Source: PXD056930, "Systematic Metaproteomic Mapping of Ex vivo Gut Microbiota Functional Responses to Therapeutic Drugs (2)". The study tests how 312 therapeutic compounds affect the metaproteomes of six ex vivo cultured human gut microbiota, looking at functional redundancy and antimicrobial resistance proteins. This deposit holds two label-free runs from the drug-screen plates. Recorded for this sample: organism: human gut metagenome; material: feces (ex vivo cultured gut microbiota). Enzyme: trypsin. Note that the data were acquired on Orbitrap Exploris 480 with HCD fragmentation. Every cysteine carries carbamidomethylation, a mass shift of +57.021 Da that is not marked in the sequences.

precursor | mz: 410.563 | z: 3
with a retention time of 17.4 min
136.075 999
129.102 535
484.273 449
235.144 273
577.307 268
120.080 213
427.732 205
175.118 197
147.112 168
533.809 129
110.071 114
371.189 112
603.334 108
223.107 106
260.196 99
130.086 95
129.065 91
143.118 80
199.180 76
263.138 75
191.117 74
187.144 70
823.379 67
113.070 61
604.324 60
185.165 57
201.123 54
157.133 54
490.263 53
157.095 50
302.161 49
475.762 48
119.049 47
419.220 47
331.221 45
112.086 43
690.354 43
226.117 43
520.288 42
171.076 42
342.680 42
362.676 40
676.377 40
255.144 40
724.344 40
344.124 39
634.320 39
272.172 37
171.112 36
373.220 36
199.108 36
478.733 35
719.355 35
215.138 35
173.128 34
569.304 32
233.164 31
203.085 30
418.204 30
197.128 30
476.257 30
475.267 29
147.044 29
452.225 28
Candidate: YVILGHSERR
Probability correct: 0.45
Other contenders: YVIIGHSERR (0.45); YVLIGHSERR (0.10)
Observed mass: 1228.667 Da
Matched peaks for the first candidate: 110.071 is imm H; 112.086 is imm R-NH3; 136.075 is imm Y; 143.118 is int. LG-CO; 171.112 is int. LG; 175.118 is y1; 235.144 is a2; 263.138 is b2; 331.221 is y2; 342.680 is y5^2; 362.676 is y6-NH3^2; 371.189 is y6^2; 419.220 is y7-NH3^2; 427.732 is y7^2; 475.267 is y8-H2O^2; 475.762 is y8-NH3^2; 484.273 is y8^2; 533.809 is y9^2; 724.344 is y6-NH3